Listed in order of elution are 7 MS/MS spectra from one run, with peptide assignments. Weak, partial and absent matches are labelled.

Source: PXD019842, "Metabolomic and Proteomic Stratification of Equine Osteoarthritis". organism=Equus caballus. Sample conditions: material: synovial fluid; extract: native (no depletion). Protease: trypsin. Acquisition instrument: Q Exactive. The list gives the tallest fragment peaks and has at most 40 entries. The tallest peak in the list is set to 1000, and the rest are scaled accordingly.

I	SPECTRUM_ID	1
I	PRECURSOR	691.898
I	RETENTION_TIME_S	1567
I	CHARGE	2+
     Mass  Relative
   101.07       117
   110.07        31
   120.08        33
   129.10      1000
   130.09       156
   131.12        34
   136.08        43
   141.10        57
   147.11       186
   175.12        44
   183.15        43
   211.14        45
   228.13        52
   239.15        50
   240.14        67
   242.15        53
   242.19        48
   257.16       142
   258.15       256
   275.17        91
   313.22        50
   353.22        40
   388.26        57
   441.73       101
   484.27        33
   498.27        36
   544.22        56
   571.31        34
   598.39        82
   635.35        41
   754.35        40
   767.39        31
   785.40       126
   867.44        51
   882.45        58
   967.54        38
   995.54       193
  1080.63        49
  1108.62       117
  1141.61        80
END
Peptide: KLAPK(+57.02)ASGAAQQR 35%; alternatively LKSRLGEIHDSK 20%
Another sequence also explains some of the peaks.
Precursor neutral mass: 1381.781 Da
Labelled peaks (first sequence):
101.07: immonium Q
175.12: y1
242.19: b2
313.22: b3
571.31: y11^2
1141.61: y11

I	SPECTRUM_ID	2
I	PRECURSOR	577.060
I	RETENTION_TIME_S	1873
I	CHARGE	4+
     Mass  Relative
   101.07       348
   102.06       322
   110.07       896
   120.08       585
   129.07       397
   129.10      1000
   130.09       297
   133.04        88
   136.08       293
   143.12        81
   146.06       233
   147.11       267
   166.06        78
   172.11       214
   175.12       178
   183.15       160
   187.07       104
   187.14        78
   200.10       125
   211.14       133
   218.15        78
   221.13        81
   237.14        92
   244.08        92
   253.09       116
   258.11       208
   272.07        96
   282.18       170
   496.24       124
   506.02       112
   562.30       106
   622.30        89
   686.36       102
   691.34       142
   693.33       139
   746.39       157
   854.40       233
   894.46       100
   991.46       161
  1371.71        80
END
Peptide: (+57.02)-AAVHDAALKPLAVHYEQATSR 85%
Elemental formula: C101H161N31O31; Backbone bonds with an ion: 10 of 20; Precursor neutral mass: 2304.211 Da; Stretches of unproven order: V3-A6, L8-K9, P10-V13, Q17-S20
Labelled peaks:
101.07: a1
102.06: immonium E
110.07: immonium H
129.07: b1
136.08: immonium Y
172.11: a2
175.12: y1
183.15: PL-28 internal
187.07: DA internal
200.10: b2
211.14: PL internal
237.14: VH internal
253.09: HD internal
258.11: EQ internal
282.18: PLA internal
496.24: y8^2
562.30: y5
622.30: b6
686.36: y12^2
691.34: y6
693.33: b7
854.40: y7
991.46: y8
1371.71: y12

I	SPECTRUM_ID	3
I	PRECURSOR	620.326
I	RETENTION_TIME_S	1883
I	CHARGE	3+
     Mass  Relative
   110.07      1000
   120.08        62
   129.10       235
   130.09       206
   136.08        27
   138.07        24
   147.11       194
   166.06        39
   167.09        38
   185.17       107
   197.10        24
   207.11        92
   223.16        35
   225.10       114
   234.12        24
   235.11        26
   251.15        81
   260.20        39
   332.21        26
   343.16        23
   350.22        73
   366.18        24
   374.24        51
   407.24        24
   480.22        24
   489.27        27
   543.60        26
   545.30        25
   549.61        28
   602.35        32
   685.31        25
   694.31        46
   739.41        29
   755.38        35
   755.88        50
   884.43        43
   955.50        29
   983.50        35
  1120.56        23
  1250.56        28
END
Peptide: unknown
Precursor neutral mass: 1857.956 Da

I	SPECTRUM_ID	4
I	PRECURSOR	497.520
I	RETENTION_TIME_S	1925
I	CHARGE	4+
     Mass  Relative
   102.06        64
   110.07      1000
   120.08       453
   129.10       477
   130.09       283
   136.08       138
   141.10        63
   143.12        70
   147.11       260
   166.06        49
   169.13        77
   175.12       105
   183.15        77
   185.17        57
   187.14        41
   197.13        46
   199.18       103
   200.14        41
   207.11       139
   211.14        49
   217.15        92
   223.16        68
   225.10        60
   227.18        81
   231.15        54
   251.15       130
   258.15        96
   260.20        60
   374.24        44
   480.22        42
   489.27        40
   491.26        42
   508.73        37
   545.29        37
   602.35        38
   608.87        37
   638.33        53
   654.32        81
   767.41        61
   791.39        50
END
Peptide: KVLHSFGEGVHH(+57.02)LDNLK 20%; alternatively KVLHSFGEGVH(+57.02)HLDNLK 15%
Same sequence; the site is what is uncertain.
Precursor neutral mass: 1986.051 Da
Labelled peaks (first sequence):
102.06: immonium E
110.07: immonium H
120.08: immonium F
129.10: y1-18
130.09: y1-17
147.11: y1
211.14: b2-17
223.16: LH-28 internal
225.10: HS internal
231.15: b4-17^2
251.15: LH internal
260.20: y2
374.24: y3
489.27: y4
545.29: y9^2
602.35: y5
638.33: y11^2

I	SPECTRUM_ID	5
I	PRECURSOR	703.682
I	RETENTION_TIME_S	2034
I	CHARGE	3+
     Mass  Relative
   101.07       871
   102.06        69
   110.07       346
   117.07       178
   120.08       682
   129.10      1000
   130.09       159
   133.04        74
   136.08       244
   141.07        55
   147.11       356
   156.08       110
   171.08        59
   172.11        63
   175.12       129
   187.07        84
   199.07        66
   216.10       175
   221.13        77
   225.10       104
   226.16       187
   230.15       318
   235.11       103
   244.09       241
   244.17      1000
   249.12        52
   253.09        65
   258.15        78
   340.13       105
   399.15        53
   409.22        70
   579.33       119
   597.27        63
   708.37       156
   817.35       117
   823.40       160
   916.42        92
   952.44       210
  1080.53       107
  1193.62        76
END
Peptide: (+57.02)-SLSHDYGVLKEDEGIAYR 65%
Precursor neutral mass: 2108.024 Da
Labelled peaks:
102.06: immonium E
110.07: immonium H
117.07: a1
136.08: immonium Y
175.12: y1
230.15: a2
258.15: b2
340.13: SHD internal
409.22: y3
579.33: y5
597.27: b5
708.37: y6
817.35: b7
823.40: y7
916.42: b8
952.44: y8
1080.53: y9
1193.62: y10

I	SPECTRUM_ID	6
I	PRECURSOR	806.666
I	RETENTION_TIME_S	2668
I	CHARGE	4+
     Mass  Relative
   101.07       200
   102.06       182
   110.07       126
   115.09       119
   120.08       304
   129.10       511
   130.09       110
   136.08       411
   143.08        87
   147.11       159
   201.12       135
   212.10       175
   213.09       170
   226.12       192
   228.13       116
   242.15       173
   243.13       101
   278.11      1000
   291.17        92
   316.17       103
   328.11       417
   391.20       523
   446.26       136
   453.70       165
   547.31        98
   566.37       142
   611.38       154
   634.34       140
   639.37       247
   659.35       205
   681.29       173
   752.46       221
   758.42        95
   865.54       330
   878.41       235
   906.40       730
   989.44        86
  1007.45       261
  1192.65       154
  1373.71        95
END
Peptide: YNILPEKEK(+57.02)FPFALEVQTLPQTC(+57.02)EGSK 10%; alternatively YNILPEK(+57.02)EKFPFALEVQTLPQTC(+57.02)EGSK 10%; alternatively YNILPEKEKFPFALE(+57.02)VQTLPQTC(+57.02)EGSK 5%; alternatively YNILPEKE(+57.02)KFPFALEVQTLPQTC(+57.02)EGSK 5%
Same sequence; the site is what is uncertain.
Precursor neutral mass: 3222.635 Da
Labelled peaks (first sequence):
101.07: immonium Q
102.06: immonium E
120.08: immonium F
129.10: y1-18
130.09: y1-17
136.08: immonium Y
147.11: y1
226.12: PQ internal
228.13: NI internal
243.13: LE internal
278.11: b2
291.17: y3
316.17: PFA internal
391.20: b3
453.70: y8^2
681.29: y6
906.40: y8

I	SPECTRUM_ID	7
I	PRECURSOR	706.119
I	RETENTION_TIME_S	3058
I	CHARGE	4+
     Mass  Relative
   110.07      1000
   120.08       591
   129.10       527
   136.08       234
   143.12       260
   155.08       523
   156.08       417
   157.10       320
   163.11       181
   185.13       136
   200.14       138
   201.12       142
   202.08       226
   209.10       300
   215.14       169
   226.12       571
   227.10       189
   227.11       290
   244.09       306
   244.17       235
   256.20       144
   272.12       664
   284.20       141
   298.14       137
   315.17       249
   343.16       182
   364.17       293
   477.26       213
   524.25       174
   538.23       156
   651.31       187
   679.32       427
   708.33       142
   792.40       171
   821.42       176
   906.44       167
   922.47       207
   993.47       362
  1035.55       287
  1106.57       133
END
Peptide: VGDALTLAVGHLDDLPGALSNLSDLHAH 90%
Elemental formula: C123H197N35O41; Backbone bonds with an ion: 11 of 27; Precursor neutral mass: 2820.447 Da; Stretches of unproven order: V1-G2, L5-L19, S23-D24
Labelled peaks:
110.07: immonium H
129.10: a2
155.08: PG internal
156.08: y1
157.10: b2
185.13: AL internal
201.12: LS internal
202.08: SN internal
209.10: y2-18
215.14: LT internal
226.12: PGA internal
227.11: y2
244.09: GDA internal
272.12: b3
284.20: LAV internal
315.17: a4
343.16: b4
364.17: y3
477.26: y4
679.32: y6
792.40: y7
906.44: y8
993.47: y9